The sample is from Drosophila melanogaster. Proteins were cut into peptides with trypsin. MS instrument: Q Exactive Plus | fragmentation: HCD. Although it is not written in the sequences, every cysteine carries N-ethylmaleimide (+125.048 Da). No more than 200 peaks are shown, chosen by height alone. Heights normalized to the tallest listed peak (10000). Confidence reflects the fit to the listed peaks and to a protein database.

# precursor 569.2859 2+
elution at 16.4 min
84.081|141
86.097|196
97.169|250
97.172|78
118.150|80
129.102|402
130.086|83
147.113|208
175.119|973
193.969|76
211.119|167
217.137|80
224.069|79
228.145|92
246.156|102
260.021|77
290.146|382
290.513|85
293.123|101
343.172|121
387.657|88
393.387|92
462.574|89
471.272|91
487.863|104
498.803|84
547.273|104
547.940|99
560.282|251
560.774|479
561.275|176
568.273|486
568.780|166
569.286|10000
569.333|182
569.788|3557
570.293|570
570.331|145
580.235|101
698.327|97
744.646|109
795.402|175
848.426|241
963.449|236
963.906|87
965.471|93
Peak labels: 84.08 = imm(K-NH3) | 175.12 = y1 | 211.12 = b2-NH3 | 228.15 = b2 | 290.15 = y2 | 343.17 = b3 | 471.27 = b4 | 560.28 = precursor-H2O^2 | 560.77 = precursor-NH3^2 | 561.28 = precursor-NH3^2 13C | 569.29 = precursor^2 | 569.79 = precursor^2 13C | 570.29 = precursor^2 13C2 | 795.40 = y6 | 848.43 = b7 | 963.45 = b8
Candidate: ARDKFTEDR
P(correct): 98%
Next best: -
Formula: C47H76N16O17
Theoretical neutral mass: 1136.5574 Da
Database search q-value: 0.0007
Protein: Acetyl-CoA carboxylase, isoform A (Acc, A1Z784)
Position in protein: 1490-1498
Species: Drosophila melanogaster
Observed mass: 1136.557 Da
Residues whose order the peaks leave open: A1-R2, F5-E7